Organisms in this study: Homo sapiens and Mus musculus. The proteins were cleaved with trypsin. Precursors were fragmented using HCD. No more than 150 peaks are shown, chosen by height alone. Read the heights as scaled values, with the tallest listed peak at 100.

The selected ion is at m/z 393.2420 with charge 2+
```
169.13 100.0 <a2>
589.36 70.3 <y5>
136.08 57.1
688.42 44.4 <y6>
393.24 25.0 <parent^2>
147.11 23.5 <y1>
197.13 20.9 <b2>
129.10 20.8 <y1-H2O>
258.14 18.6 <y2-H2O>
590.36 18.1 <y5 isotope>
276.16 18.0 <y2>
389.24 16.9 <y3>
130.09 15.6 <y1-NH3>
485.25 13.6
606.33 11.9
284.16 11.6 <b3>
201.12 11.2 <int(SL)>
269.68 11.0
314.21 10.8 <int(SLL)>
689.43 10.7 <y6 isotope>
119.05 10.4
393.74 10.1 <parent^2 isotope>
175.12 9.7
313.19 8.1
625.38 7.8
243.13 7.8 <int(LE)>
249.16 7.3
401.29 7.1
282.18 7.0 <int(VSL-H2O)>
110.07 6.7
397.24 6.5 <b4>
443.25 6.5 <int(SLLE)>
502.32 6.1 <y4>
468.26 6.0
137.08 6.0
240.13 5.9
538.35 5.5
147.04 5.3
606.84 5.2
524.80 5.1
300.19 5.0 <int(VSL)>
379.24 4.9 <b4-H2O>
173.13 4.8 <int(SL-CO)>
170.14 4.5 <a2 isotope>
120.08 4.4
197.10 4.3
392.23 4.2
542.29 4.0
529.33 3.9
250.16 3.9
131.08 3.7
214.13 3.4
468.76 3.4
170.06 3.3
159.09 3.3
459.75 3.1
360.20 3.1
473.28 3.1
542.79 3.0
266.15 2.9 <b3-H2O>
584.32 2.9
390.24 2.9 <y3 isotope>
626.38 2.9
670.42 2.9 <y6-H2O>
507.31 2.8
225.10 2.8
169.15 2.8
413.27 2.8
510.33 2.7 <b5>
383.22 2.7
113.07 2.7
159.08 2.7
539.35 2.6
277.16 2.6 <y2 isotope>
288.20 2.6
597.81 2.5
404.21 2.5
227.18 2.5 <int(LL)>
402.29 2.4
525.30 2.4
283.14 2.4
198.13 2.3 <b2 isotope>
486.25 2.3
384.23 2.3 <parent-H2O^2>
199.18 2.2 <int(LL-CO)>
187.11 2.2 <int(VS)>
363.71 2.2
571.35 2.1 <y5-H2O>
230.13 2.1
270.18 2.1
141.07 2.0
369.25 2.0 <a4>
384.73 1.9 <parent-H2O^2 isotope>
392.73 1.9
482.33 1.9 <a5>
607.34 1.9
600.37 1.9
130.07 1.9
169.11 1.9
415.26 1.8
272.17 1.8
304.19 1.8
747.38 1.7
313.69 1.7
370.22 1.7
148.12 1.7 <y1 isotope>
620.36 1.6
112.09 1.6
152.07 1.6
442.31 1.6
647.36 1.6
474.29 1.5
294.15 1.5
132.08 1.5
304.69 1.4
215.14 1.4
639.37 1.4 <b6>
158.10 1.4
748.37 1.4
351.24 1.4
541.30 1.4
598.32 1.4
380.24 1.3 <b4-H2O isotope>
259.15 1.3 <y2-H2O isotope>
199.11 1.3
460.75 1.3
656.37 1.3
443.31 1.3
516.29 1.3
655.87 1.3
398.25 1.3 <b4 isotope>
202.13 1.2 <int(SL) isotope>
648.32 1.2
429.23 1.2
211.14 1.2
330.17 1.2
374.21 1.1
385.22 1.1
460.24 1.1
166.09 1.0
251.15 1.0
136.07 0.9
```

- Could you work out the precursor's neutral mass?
  The expression (m/z − 1.00728) × 2 evaluates to 784.469 Da.

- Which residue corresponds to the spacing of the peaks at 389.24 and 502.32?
  The gap is 113.08, which matches leucine or isoleucine (L/I), residue mass 113.08.

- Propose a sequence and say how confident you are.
  PVSLLEK
Probability correct: 99%

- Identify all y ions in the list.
  y1, y2, y3, y4, y5 and y6.

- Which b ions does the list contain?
  b2, b3, b4, b5 and b6.